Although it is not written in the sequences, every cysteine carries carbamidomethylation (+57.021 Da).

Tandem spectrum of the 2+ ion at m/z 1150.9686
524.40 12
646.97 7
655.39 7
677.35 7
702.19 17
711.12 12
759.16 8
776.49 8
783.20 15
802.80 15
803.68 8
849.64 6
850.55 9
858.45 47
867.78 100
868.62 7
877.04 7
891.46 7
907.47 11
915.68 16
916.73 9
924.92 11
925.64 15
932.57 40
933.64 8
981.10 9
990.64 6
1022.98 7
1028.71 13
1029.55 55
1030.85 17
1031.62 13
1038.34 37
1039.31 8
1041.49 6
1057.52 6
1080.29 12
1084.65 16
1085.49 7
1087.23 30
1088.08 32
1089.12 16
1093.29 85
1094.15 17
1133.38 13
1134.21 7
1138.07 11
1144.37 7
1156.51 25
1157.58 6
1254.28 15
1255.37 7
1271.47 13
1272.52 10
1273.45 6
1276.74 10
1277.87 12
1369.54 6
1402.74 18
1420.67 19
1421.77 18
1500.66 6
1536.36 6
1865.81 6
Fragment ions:
677.35	y6
711.12	y12^2
776.49	y7
783.20	b8-H3PO4
802.80	y14-H3PO4^2
867.78	y15-H3PO4^2 or b16-H2O^2
877.04	b16^2
907.47	y15-H2O^2
932.57	y8
933.64	y8+i
1029.55	y9-H2O or y17-H2O^2
1038.34	y17^2 or y18-H3PO4^2
1041.49	b10-H3PO4
1087.23	y18^2
1156.51	b11-H3PO4
1157.58	b11-H3PO4+i
1254.28	b11
1255.37	b11+i
1271.47	b12-H3PO4
1272.52	b12-H3PO4+i
1369.54	b12
1402.74	y12-H2O
1420.67	y12
1421.77	y12+i
1865.81	b17
Peptide call: GAPEDES(ph)DEEDDRVGALFNR (99%)
PTMs: phosphorylation on S7 | Molecular formula: C90H138N27O42P | Theoretical neutral mass: 2299.9230 Da | Precursor error: -0.2 ppm | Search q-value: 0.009 | Measured neutral mass: 2299.923 Da | Residues whose order the peaks leave open: G1-A2, P3-D8, E9-D11, G15-A16, F18-R20

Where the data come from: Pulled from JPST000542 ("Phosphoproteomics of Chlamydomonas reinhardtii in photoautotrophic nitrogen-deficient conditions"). Sample conditions: organism: Chlamydomonas reinhardtii; material: cells; genotype: tar1-1 mutant; medium: photoautotrophic, nitrogen-deficient, air with 5% CO2. The digestion used trypsin. Instrument of acquisition: LTQ Orbitrap. Fragment tolerance: 0.5 m/z.